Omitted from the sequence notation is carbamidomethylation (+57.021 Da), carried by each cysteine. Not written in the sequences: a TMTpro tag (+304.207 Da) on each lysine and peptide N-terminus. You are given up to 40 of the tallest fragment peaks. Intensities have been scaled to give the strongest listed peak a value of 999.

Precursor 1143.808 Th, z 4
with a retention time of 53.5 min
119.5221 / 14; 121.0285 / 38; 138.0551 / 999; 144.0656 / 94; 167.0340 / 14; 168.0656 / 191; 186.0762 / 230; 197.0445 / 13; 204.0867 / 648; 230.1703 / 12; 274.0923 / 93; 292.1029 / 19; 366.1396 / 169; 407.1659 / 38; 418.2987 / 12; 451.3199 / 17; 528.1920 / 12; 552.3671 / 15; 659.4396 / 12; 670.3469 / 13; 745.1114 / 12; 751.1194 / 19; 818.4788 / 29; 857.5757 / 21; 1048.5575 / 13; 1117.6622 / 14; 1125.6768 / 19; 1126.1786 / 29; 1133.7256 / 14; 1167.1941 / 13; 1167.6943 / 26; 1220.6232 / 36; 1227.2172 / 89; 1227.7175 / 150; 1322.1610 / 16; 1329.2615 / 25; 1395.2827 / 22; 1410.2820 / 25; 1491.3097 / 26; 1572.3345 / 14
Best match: LLQVVYLHSNN(+2319.84)ITK isolated at M+2
Conf.: good
Formula: C180[13C]14H319N29[15N]4O90 | Monoisotopic mass: 4569.1751 Da | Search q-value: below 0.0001 | Observed mass: 4571.203 Da (M+2 peak) | Order taken from the database: L2-Q3, Y6-L7, H8-I12
Peaks accounted for:
m/z 138.0551: HexNAc fragment oxonium
m/z 144.0656: HexNAc fragment oxonium
m/z 168.0656: HexNAc-2H2O oxonium
m/z 186.0762: HexNAc-H2O oxonium
m/z 204.0867: HexNAc oxonium
m/z 274.0923: NeuAc-H2O oxonium
m/z 292.1029: NeuAc oxonium
m/z 366.1396: HexHexNAc oxonium
m/z 418.2987: b1
m/z 451.3199: y1
m/z 528.1920: Hex2HexNAc oxonium
m/z 552.3671: y2
m/z 659.4396: b3
m/z 818.4788: Y1+++
m/z 857.5757: b5
m/z 1125.6768: Y0++
m/z 1126.1786: Y0++ M+1
m/z 1133.7256: b7
m/z 1227.2172: Y1++
m/z 1227.7175: Y1++ M+1

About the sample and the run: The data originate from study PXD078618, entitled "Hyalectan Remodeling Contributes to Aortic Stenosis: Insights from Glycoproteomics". Organism of origin: Homo sapiens. Conditions of this sample: material: aortic valve leaflet; extract: guanidine HCl extract, glycopeptide enriched (HILIC-Z); multiplexed groups: control valve, noncalcified and calcified regions of diseased valve, pooled reference. Digest: trypsin. These are HCD spectra acquired on Orbitrap Ascend.